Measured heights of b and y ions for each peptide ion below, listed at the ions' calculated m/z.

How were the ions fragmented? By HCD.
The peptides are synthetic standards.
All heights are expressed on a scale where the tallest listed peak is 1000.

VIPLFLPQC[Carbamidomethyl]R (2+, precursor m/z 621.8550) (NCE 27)
(213.160, 70) "b2"
(310.213, 10) "b3"
(515.779, 1000) "y8^2+"
(560.261, 360) "y4"
(570.365, 20) "b5"
(572.321, 20) "y9^2+"
(673.345, 130) "y5"
(683.449, 10) "b6"
(820.413, 330) "y6"
(933.497, 60) "y7"
(1030.550, 230) "y8"

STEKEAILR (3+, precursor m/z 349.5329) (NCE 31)
(175.119, 580) "y1"
(189.087, 100) "b2"
(201.147, 20) "y3^2+"
(288.203, 1000) "y2"
(365.235, 160) "y6^2+"
(401.287, 390) "y3"
(429.756, 20) "y7^2+"
(472.324, 520) "y4"
(480.280, 90) "y8^2+"
(575.267, 60) "b5"
(601.367, 730) "y5"
(646.304, 90) "b6"
(729.462, 200) "y6"
(858.504, 20) "y7"

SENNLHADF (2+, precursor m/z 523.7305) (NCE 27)
(166.086, 420) "y1"
(217.082, 720) "b2"
(281.113, 100) "y2"
(331.125, 40) "b3"
(348.159, 10) "b6^2+"
(352.150, 30) "y3"
(415.693, 30) "y7^2+"
(441.191, 80) "b8^2+"
(445.168, 60) "b4"
(480.215, 60) "y8^2+"
(489.209, 350) "y4"
(558.252, 50) "b5"
(602.293, 140) "y5"
(695.311, 50) "b6"
(716.336, 180) "y6"
(766.348, 50) "b7"
(830.379, 1000) "y7"
(881.375, 240) "b8"
(959.422, 50) "y8"

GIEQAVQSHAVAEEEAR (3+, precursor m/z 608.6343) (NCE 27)
(171.113, 600) "b2"
(175.119, 30) "y1"
(246.156, 130) "y2"
(300.155, 140) "b3"
(352.664, 30) "y6^2+"
(375.199, 50) "y3"
(428.214, 60) "b4"
(475.738, 20) "b9^2+"
(499.251, 90) "b5"
(504.241, 100) "y4"
(506.246, 140) "y9^2+"
(511.257, 20) "b10^2+"
(549.762, 230) "y10^2+"
(598.320, 30) "b6"
(613.792, 440) "y11^2+"
(633.284, 120) "y5"
(663.326, 700) "y12^2+"
(698.844, 990) "y13^2+"
(704.321, 320) "y6"
(762.874, 510) "y14^2+"
(803.389, 130) "y7"
(827.395, 1000) "y15^2+"
(874.427, 120) "y8"
(950.469, 20) "b9"
(1011.485, 50) "y9"
(1021.506, 20) "b10"
(1098.517, 70) "y10"
(1226.576, 40) "y11"

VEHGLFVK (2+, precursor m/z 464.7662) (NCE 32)
(147.113, 630) "y1"
(229.118, 160) "b2"
(246.181, 210) "y2"
(350.711, 1000) "y6^2+"
(366.177, 160) "b3"
(393.250, 90) "y3"
(415.232, 130) "y7^2+"
(423.199, 210) "b4"
(506.334, 100) "y4"
(536.283, 300) "b5"
(563.355, 550) "y5"
(683.351, 470) "b6"
(700.414, 600) "y6"
(782.420, 80) "b7"
(829.457, 170) "y7"

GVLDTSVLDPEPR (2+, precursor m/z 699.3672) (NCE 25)
(157.097, 160) "b2"
(270.181, 120) "b3"
(272.172, 170) "y2"
(385.208, 100) "b4"
(486.256, 160) "b5"
(498.267, 1000) "y4"
(507.267, 30) "y9^2+"
(573.288, 100) "b6"
(613.294, 470) "y5"
(621.322, 110) "y11^2+"
(672.356, 130) "b7"
(726.378, 760) "y6"
(785.440, 80) "b8"
(825.446, 320) "y7"
(900.467, 100) "b9"
(912.479, 480) "y8"
(1013.526, 340) "y9"
(1126.563, 30) "b11"
(1128.553, 460) "y10"
(1223.615, 20) "b12"
(1241.637, 120) "y11"

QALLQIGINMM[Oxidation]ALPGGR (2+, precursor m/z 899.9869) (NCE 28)
(175.119, 100) "y1"
(200.103, 130) "b2"
(289.162, 30) "y3"
(313.187, 300) "b3"
(386.215, 1000) "y4"
(426.271, 220) "b4"
(499.299, 180) "y5"
(554.330, 150) "b5"
(570.336, 110) "y6"
(667.414, 110) "b6"
(848.412, 40) "y8"
(962.455, 190) "y9"
(1132.560, 560) "y11"
(1245.644, 290) "y12"
(1373.703, 240) "y13"
(1413.759, 60) "b13"
(1486.787, 60) "y14"

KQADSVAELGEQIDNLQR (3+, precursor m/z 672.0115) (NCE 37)
(175.119, 640) "y1"
(257.161, 60) "b2"
(303.178, 220) "y2"
(315.166, 50) "b6^2+"
(328.198, 40) "b3"
(350.685, 30) "b7^2+"
(415.206, 70) "b8^2+"
(416.262, 130) "y3"
(443.225, 130) "b4"
(530.305, 760) "y4"
(629.325, 400) "b6"
(645.331, 1000) "y5"
(700.362, 330) "b7"
(758.416, 670) "y6"
(829.405, 690) "b8"
(856.429, 90) "b16^2+"
(886.474, 420) "y7"
(942.489, 130) "b9"
(999.511, 130) "b10"
(1015.517, 170) "y8"
(1072.538, 440) "y9"
(1128.553, 90) "b11"
(1185.622, 100) "y10"